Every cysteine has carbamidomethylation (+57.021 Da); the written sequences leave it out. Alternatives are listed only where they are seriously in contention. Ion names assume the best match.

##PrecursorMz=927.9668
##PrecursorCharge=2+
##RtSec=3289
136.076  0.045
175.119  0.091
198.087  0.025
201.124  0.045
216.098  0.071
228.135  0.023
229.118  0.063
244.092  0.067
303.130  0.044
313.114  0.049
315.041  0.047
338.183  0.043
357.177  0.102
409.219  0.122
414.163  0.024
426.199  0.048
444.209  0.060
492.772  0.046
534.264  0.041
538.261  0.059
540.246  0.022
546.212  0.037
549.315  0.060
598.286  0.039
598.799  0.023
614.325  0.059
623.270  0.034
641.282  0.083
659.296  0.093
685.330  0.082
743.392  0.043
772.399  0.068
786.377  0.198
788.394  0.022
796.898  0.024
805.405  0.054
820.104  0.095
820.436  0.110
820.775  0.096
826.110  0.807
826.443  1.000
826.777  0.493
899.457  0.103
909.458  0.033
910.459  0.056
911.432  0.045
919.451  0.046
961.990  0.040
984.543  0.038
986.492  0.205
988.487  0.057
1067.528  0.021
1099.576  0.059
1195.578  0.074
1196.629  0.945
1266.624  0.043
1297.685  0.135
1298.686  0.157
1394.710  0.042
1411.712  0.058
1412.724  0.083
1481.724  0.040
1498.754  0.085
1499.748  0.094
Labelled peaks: 175.119 = y1 +R | 338.183 = y2 +Y | 409.219 = y3 +A | 538.261 = y4 +E | 685.330 = y5 +F | 786.377 = y6 +T | 899.457 = y7 +L | 986.492 = y8 +S | 1099.576 = y9 +L | 1196.629 = y10 +P | 1297.685 = y11 +T | 1411.712 = y12 +N | 1498.754 = y13 +S | 229.118 = b2 +LD | 357.177 = b3 +Q | 444.209 = b4 +S | 659.296 = b6 +NT | 1481.724 = y13-NH3 | 426.199 = b4-H2O | 540.246 = b5-H2O | 641.282 = b6-H2O | 1499.748 = b14-H2O | 201.124 = a2 | 919.451 = precursor-NH3^2+ | 198.087 = int(QS-H2O) | 216.098 = int(QS) | 244.092 = int(DQ) | 303.130 = int(SNT) | 136.076 = imm(Y) | 1298.686 = y11 13C | 1412.724 = y12 13C
Leading candidate: LDQSNTPLSLTFEAYR
Match confidence: near certain, 99%
Elemental formula: C82H127N21O28 | Calculated mass: 1853.9159 Da | Precursor mass error: +1.7 ppm | Matched intensity: 47% | Bonds covered: 14 of 15 | Observed mass: 1853.919 Da | Order not fixed by the main ion series: L1-D2

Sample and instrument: organism=Homo sapiens. These are HCD spectra.